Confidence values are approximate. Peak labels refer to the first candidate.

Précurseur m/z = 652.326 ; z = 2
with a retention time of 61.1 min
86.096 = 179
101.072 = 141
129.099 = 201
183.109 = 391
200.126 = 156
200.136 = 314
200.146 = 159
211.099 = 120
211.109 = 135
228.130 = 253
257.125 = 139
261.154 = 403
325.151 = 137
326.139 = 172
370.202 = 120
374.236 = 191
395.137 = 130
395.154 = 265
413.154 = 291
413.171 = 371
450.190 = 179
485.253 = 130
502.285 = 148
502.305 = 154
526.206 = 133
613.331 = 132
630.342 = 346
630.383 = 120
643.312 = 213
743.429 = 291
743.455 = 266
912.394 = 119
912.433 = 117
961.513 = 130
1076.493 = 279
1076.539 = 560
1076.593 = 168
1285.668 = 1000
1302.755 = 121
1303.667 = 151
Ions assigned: 261.154: y2 | 374.236: y3 | 502.305: y4 | 630.342: y5 | 743.429: y6 | 961.513: y8 | 1076.539: y9 | 228.130: b2 | 129.099: y1-H2O | 485.253: y4-NH3 | 613.331: y5-NH3 | 211.109: b2-NH3 | 325.151: b3-H2O | 326.139: b3-NH3 | 413.171: b4-NH3 | 912.433: b8-H2O | 101.072: a1 | 200.136: a2 | 643.312: p-H2O^2+ | 1303.667: p | 257.125: int. QQ | 370.202: int. LQQ | 86.096: imm L/I
Suggested sequence: QVDSMLQQLNK - near certain
Calculated monoisotopic mass: 1302.6602 Da
Intensity explained: 55%
Bonds covered: 7 of 10
Neutral mass: 1302.637 Da

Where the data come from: Cells removed by repeated centrifugation and 0.45 µm filtration; vesicles pelleted by ultracentrifugation. Pellets lysed by pressure in n-propanol/ammonium bicarbonate; pressure-cycling trypsin digestion; C18 nano-LC 180 min gradient, TripleTOF 5600 data-dependent MS/MS. Experimental condition: organism: Lactobacillus reuteri; strain: ATCC 23272; material: cell pellet; time: 60 h growth; medium: MRS broth, anaerobic. Proteolytic enzyme: trypsin. Spectra from TripleTOF 5600.